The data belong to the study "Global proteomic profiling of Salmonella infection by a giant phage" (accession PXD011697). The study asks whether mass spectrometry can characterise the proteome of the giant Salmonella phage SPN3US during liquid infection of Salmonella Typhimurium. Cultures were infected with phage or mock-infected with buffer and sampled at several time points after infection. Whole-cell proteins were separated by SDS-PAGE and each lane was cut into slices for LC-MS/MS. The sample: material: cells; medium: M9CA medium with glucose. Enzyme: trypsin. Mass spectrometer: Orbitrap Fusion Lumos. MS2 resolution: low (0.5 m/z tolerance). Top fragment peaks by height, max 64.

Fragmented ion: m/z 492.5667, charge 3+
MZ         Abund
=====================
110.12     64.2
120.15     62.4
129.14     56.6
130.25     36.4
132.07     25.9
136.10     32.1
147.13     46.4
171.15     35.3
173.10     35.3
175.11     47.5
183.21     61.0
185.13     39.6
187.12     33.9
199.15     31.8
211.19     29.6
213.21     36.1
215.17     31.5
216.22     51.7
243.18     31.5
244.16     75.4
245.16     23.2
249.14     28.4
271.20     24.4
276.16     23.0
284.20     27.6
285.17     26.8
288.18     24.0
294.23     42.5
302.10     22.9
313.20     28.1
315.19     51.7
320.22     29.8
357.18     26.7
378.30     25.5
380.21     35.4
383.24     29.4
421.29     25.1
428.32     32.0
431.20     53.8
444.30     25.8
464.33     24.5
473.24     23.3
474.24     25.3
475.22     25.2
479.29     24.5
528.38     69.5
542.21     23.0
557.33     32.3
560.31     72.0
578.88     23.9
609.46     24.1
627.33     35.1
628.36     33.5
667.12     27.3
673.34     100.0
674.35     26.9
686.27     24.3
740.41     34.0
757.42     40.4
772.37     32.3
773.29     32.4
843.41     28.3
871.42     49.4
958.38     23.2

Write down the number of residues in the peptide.
It has 13 residues.

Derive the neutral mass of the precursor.
1474.678 Da, where the mass equals 3 times (m/z − 1.00728).

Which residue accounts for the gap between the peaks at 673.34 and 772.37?
Spacing 99.03 -> valine (V), residue mass 99.07.

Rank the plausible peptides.
DGM(+15.99)TPDAVIEHFK - 99%

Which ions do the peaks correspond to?
110.12 = Imm-H, 120.15 = Imm-F, 129.14 = y1-H2O, 147.13 = y1, 173.10 = b2, 294.23 = y2, 302.10 = b3-H2O, 320.22 = b3 or y8+++, 421.29 = b4, 431.20 = y3, 528.38 = y9++, 542.21 = y4-H2O, 560.31 = y4, 578.88 = y10++, 673.34 = y5, 674.35 = y5 isotope, 686.27 = b7-H2O, 772.37 = y6, 843.41 = y7, 958.38 = y8

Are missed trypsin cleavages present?
Missed cleavages: none.